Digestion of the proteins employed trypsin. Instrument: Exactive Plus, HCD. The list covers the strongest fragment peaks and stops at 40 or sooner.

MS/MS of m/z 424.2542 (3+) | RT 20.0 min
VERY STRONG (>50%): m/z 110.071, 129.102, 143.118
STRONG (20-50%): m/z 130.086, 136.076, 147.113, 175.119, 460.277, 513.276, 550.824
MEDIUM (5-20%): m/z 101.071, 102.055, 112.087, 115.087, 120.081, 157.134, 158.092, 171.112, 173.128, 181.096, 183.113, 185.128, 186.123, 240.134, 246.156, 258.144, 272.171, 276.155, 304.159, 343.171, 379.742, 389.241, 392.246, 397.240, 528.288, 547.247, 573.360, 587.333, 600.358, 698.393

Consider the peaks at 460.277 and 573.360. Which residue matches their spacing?
Gap of 113.083 observed, consistent with residue mass 113.084 for leucine or isoleucine (L/I).

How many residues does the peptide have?
12 amino acid residues.

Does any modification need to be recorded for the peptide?
No modifications to list.

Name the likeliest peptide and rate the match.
{"AVARDGKIALEK": "confident"}

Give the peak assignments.
mz,ion
102.055,imm(E)
112.087,imm(R-17)
129.102,y1-18
130.086,y1-17
143.118,a2
147.113,y1
157.134,internal IA-28
171.112,b2
185.128,internal IA
186.123,internal GK
258.144,y2-18
276.155,y2
343.171,internal ARD
379.742,y7^2
389.241,y3
397.240,b8-18^2
460.277,y4
513.276,b5
550.824,y10^2
573.360,y5
600.358,y11^2
698.393,b7

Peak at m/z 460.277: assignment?
The peak at m/z 460.277 is y4: the last 4 residues (ALEK), charge 1+.

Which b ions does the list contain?
b2, b5 and b7.

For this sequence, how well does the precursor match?
The calculated m/z is 424.2541, so the error is +0.2 ppm.